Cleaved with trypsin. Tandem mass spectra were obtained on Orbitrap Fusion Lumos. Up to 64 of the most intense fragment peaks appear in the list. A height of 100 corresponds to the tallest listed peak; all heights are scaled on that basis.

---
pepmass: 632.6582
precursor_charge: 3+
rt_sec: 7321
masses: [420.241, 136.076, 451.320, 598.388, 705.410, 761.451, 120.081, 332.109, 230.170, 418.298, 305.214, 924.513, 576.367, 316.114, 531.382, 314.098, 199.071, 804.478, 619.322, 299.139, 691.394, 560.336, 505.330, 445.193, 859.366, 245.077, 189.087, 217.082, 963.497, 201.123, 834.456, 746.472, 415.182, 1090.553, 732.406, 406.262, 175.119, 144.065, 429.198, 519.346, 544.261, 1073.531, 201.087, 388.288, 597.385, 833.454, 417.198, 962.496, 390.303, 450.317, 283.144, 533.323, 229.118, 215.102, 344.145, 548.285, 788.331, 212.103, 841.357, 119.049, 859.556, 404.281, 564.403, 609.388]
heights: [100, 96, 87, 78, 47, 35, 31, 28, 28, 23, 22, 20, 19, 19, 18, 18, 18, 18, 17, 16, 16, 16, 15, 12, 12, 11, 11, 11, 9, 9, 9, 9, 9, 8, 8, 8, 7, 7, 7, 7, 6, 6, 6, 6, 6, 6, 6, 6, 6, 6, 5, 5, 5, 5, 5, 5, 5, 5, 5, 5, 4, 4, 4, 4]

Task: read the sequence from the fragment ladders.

The 3+ precursor at m/z 632.6582 corresponds to a neutral mass of 1894.953 Da.

y ions, from the C-terminus, starting at water plus a proton (19.018):
y1 451.320: +432.302 = K(+304.21)
y2 598.388: +147.068 = F
y3 761.451: +163.063 = Y
y4 924.513: +163.062 = Y
From the last y ion to the whole peptide (MH+): 971.45 = a gap of unknown composition

b series | from N-terminus | start H+ (1.007):
b2 217.082: +216.075 = a gap that could be D + T, or E + S
b3 332.109: +115.027 = D
b4 445.193: +113.084 = L/I
b5 544.261: +99.068 = V
b7 788.331: +244.070 = a gap that could be D + E, or M(+15.99) + P
b8 859.366: +71.035 = A

From b 859.366, y 924.513 and the neutral mass: 113.09 = L/I

These singly charged ions give only part of the sequence: [gap 216.075]DLV[gap 244.070]ALYYFK[TMTpro]. L is written for L/I.

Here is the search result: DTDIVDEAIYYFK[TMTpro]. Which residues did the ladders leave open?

- DT: calculated 216.075, observed 216.075
- DE: calculated 244.070, observed 244.070
The whole peptide comes to 1894.953 Da, against 1894.953 measured.

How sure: confident
Matched peaks: {"120.08": "imm F", "136.08": "imm Y", "189.09": "a2", "199.07": "b2-18", "201.09": "int EA", "201.12": "int DI-28", "215.10": "int VD", "217.08": "b2", "229.12": "int DI", "245.08": "int DE", "305.21": "cleaved tag", "314.10": "b3-18", "316.11": "int DEA", "332.11": "b3", "344.15": "int VDE", "415.18": "int VDEA", "417.20": "a4", "429.20": "int DEAI", "445.19": "b4", "451.32": "y1", "544.26": "b5", "598.39": "y2", "761.45": "y3", "788.33": "b7", "841.36": "b8-18", "859.37": "b8", "924.51": "y4"}